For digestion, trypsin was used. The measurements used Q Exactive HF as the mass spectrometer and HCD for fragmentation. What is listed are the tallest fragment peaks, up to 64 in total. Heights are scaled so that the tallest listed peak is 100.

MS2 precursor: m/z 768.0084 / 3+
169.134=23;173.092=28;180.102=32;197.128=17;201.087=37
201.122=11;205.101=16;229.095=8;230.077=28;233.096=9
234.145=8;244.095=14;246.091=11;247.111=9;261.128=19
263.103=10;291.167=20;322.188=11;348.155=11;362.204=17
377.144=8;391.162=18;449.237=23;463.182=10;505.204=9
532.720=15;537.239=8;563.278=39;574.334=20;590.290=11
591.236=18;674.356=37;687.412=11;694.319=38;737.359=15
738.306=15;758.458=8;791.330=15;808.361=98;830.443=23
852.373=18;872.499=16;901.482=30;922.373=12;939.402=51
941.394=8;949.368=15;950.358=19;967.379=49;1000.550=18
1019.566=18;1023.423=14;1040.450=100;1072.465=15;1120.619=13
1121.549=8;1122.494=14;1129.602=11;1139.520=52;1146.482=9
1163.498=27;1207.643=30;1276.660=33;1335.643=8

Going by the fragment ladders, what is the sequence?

The precursor has m/z 768.0084 and charge 3+, which gives a neutral mass of 2301.003 Da.

y series (read from the C-terminus; start 19.018, water plus a proton):
y2 234.145: +215.127 = a gap consistent with K + S
y3 291.167: +57.022 = G
y4 362.204: +71.037 = A
y5 449.237: +87.033 = S
y6 563.278: +114.041 = N
y7 694.319: +131.041 = M
y8 808.361: +114.042 = N
y9 939.402: +131.041 = M
y10 1040.450: +101.048 = T
y11 1139.520: +99.070 = V
y13 1335.643: +196.123 = a gap consistent with P + V
Last y -> MH+ (whole peptide): 966.37 = residues left unassigned

b series (read from the N-terminus; start 1.007, a proton):
b2 201.087: +200.080 = a gap consistent with A + E, or C + P
b3 348.155: +147.068 = F
b4 463.182: +115.027 = D
b5 591.236: +128.054 = Q
b6 738.306: +147.070 = F
b8 967.379: +229.073 = a gap consistent with D + N
b10 1163.498: +196.119 = a gap consistent with P + V

Combined: [200.080 Da]FDQF[229.073 Da][196.119 Da]VTMNMNSAG[215.127 Da]. These steps give only the mass of each gap.

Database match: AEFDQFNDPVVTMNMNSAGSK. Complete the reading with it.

200.080: AE, 200.080 by calculation
229.073: ND, 229.070 by calculation
196.119: PV, 196.121 by calculation
215.127: SK, 215.127 by calculation
Total: 2301.004 Da calculated, 2301.003 Da from the precursor.

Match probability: 99%
Peaks accounted for: {"1040.450": "y10", "808.361": "y8", "1139.520": "y11", "939.402": "y9", "967.379": "b8", "563.278": "y6", "694.319": "y7", "201.087": "b2", "173.092": "a2", "230.077": "ND internal", "1163.498": "b10", "169.134": "PV-CO internal", "449.237": "y5", "291.167": "y3", "950.358": "b8-NH3", "391.162": "FDQ internal", "591.236": "b5", "362.204": "y4", "197.128": "PV internal", "205.101": "TM-CO internal", "949.368": "b8-H2O", "791.330": "y8-NH3", "738.306": "b6", "1122.494": "y11-NH3", "244.095": "DQ internal", "1023.423": "y10-NH3", "922.373": "y9-NH3", "246.091": "MN internal", "348.155": "b3", "201.122": "VT internal", "463.182": "b4", "263.103": "FD internal", "1146.482": "b10-NH3", "233.096": "TM internal", "505.204": "DQFN internal", "377.144": "FND internal", "234.145": "y2", "1335.643": "y13"}